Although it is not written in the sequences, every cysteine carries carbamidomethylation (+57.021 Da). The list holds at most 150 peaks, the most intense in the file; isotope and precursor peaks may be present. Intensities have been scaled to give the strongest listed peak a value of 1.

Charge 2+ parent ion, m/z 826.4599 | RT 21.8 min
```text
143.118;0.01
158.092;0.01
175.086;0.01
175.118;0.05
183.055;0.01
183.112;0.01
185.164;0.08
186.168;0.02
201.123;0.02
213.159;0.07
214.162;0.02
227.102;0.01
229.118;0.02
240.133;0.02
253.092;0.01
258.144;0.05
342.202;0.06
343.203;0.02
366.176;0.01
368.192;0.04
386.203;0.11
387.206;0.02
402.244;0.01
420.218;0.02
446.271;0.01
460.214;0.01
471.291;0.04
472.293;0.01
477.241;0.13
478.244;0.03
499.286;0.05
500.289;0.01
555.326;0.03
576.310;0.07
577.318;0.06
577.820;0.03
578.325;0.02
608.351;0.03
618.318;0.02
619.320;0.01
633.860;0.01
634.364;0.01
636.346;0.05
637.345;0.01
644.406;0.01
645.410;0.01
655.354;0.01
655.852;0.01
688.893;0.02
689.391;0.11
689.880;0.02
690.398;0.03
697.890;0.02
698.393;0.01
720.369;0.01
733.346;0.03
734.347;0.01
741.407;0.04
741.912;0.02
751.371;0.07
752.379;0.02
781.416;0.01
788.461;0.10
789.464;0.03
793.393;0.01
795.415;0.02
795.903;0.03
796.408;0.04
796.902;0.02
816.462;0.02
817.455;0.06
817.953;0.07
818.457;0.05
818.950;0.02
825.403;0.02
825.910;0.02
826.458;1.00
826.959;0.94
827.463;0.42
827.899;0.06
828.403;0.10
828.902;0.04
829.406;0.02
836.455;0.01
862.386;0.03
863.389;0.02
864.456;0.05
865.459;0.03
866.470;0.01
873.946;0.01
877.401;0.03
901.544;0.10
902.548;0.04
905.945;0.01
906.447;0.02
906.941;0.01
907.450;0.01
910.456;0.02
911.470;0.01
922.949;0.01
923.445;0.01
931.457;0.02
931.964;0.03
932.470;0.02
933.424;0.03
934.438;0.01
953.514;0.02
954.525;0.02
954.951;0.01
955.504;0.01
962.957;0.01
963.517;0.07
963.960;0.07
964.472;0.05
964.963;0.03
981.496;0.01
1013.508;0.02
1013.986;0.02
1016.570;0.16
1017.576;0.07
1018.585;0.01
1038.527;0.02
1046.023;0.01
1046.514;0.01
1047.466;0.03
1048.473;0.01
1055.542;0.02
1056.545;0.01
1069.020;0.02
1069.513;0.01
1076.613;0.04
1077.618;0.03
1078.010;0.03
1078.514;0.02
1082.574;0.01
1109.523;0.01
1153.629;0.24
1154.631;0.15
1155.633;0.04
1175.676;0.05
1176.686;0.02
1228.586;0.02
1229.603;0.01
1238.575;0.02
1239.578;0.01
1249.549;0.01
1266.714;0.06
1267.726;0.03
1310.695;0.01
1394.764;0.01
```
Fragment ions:
y1: 175.118
y4: 420.218
y5: 477.241
y6: 576.310
y7: 689.391
y8: 788.461
y9: 901.544
y10: 1016.570
y11: 1153.629
y12: 1266.714
y12++: 633.860
y13: 1394.764
y13++: 697.890
y14++: 741.407
b2: 258.144
b3: 386.203
b4: 499.286
b5: 636.346
b6: 751.371
b7: 864.456
b8: 963.517
b9: 1076.613
b10: 1175.676
y1-NH3: 158.092
y5-NH3: 460.214
b2-H2O: 240.133
b3-H2O: 368.192
a1: 143.118
a4: 471.291
a5: 608.351
a7: 836.455
precursor-H2O++: 817.455
precursor++: 826.458
int(IV-CO): 185.164
int(DI-CO): 201.123
int(IV): 213.159
int(DI): 229.118
int(HD): 253.092
int(IHD): 366.176
int(IV-CO) 13C: 186.168
int(IV) 13C: 214.162
b3 13C: 387.206
a4 13C: 472.293
y5 13C: 478.244
b4 13C: 500.289
y12++ 13C: 634.364
b5 13C: 637.345
y7 13C: 690.398
y13++ 13C: 698.393
y14++ 13C: 741.912
b6 13C: 752.379
y8 13C: 789.464
precursor-H2O++ 13C: 817.953
precursor-H2O++ 13C2: 818.457
precursor++ 13C: 826.959
precursor++ 13C2: 827.463
b7 13C: 865.459
y9 13C: 902.548
y10 13C: 1017.576
y10 13C2: 1018.585
b9 13C: 1077.618
y11 13C: 1154.631
y11 13C2: 1155.633
b10 13C: 1176.686
y12 13C: 1267.726
Proposed sequence: [Acetyl]-KSQIHDIVLVGGSTR
P(correct): 0.98
Modified residues: acetylation on the N-terminus | Bond coverage: 12 of 14 | Protein match: Heat shock cognate 71 kDa protein (HSPA8, P11142) | Neutral mass: 1650.905 Da

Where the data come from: The sample derives from Homo sapiens. Conditions of this sample: run type: fraction series; strain: Jurkat; material: cell lysate; extract: ubiquitinated peptides (COFRADIC enrichment); method: Q Exactive. Peptides were fragmented with HCD.